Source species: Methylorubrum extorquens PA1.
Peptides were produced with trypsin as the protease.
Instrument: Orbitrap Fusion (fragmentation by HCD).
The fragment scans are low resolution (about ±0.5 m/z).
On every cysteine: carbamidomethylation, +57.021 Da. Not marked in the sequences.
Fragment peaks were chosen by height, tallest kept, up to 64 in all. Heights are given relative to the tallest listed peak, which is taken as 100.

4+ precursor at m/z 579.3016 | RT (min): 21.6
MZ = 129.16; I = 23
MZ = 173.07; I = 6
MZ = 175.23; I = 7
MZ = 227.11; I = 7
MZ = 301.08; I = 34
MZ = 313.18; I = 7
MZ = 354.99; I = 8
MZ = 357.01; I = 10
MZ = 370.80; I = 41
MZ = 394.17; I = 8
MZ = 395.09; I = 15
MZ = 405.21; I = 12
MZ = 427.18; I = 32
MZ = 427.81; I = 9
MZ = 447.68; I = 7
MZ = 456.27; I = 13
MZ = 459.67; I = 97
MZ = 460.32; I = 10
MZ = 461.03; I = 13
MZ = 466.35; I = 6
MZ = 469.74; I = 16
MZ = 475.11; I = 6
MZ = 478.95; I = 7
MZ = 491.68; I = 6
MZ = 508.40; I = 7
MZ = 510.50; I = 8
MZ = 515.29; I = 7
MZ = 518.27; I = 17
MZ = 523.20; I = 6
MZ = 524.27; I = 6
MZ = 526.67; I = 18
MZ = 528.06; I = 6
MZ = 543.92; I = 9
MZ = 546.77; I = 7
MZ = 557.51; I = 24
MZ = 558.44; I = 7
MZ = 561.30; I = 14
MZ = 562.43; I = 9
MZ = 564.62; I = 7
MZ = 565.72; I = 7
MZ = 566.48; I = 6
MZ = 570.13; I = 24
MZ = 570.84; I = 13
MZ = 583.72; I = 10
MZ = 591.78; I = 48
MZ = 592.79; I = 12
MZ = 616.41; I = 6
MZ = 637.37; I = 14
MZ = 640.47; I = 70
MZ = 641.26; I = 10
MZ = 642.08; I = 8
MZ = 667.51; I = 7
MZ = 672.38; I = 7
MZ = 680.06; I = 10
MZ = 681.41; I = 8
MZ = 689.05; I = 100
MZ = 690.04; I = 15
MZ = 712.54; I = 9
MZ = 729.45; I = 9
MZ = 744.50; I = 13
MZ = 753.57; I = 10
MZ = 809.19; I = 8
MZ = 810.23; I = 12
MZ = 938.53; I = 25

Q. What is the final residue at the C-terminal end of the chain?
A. R, that is, arginine.

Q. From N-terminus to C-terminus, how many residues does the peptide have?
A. Residues: 21.

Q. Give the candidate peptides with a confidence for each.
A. KPKGDGPEEPPPETDLPAQRR
Confidence in the match: 99%

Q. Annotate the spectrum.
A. {"689.05": "y12^2+", "459.67": "y3", "640.47": "y11^2+", "526.67": "b5", "753.57": "y13^2+", "175.23": "y1"}